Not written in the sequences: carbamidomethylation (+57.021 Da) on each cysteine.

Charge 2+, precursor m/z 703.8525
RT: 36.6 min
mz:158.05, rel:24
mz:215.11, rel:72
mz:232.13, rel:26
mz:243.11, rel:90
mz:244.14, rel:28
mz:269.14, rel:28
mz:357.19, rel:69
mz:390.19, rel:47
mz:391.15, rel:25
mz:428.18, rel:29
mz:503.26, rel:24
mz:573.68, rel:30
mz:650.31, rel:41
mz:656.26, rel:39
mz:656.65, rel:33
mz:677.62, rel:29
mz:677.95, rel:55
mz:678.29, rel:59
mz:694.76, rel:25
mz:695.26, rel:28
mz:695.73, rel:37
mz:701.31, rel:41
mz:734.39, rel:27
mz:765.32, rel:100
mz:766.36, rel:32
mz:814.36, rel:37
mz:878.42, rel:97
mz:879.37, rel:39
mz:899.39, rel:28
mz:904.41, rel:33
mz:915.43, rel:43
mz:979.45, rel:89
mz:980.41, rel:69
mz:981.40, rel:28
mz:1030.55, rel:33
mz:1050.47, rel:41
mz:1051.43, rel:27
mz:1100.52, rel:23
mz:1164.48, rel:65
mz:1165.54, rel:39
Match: LENATLDM[+15.9949]LGTGR
Match probability: 99%
Modifications: oxidation on M8
Molecular formula: C57H99N17O22S
Monoisotopic mass: 1405.6871 Da
Bond coverage: 9 of 12
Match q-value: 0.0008
Order taken from the database: L1-E2, G10-T11, G12-R13
Peak annotations: 232.13 (y2), 390.19 (y4), 503.26 (y5), 650.31 (y6), 765.32 (y7), 878.42 (y8), 979.45 (y9), 1050.47 (y10), 1164.48 (y11), 243.11 (b2), 357.19 (b3), 428.18 (b4), 904.41 (b8), 158.05 (y1-NH3), 215.11 (a2), 694.76 (prec-H2O++), 766.36 (y7 13C), 879.37 (y8 13C), 980.41 (y9 13C), 1051.43 (y10 13C), 1165.54 (y11 13C)

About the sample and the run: The proteins had been digested by trypsin. The measurements were made on Orbitrap Fusion. Fragment m/z values are accurate only to about 0.5.